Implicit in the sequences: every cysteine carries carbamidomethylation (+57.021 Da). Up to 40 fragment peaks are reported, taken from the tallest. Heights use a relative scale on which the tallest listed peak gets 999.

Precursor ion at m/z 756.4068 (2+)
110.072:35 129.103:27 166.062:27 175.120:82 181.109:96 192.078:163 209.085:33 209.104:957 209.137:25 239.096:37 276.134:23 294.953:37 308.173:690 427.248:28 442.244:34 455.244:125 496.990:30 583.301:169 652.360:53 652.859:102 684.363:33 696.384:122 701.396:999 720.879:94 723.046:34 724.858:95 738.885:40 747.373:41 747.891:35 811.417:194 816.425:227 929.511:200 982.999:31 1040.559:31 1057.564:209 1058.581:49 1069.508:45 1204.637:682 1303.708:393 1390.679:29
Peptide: AHVFQIDPNTKKN, 99%
Modifications: none
Chemical formula: C67H106N20O20
Order not fixed by the main ion series: P8-N13
What each peak is: 110.07 imm. H, 181.11 a2+, 209.10 b2+, 276.13 int(FQ), 308.17 b3+, 427.25 a4+, 455.24 b4+, 583.30 b5+, 652.36 y11++, 684.36 y6-NH3+, 696.38 b6+, 701.40 y6+, 720.88 y12++, 747.89 precursor-NH3++, 811.42 b7+, 816.43 y7+, 929.51 y8+, 1057.56 y9+, 1204.64 y10+, 1303.71 y11+

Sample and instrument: The origin of the sample is Homo sapiens. Fragmentation technique: HCD.